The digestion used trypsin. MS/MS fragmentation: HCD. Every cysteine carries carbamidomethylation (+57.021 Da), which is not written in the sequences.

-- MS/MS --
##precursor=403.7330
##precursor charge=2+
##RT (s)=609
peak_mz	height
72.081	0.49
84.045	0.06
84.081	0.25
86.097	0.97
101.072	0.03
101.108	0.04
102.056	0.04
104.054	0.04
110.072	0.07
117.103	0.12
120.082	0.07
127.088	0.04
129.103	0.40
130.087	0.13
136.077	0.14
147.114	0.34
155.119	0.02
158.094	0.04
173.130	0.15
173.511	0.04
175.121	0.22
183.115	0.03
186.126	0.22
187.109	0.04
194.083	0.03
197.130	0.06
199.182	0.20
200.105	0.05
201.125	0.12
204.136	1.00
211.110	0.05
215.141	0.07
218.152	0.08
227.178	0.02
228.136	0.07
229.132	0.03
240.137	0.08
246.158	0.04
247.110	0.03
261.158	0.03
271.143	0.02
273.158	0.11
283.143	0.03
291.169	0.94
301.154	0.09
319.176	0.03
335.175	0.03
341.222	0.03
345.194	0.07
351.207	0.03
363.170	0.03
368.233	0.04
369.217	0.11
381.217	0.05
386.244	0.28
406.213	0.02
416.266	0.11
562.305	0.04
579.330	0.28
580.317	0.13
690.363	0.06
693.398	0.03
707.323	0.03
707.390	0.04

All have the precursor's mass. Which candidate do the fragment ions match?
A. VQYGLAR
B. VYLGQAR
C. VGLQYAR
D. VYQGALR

A, that is, VQYGLAR.

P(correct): 99%
Fragment ions:
y1 175.12
y2 246.16
y4 416.27
y5 579.33
y6 707.39
b2 228.14
y1-NH3 158.09
y2-NH3 229.13
y5-NH3 562.31
y6-NH3 690.36
b2-NH3 211.11
Imm-V 72.08
Imm-Q-NH3 84.05
Imm-L/I 86.10
Imm-Q 101.07
Imm-Y 136.08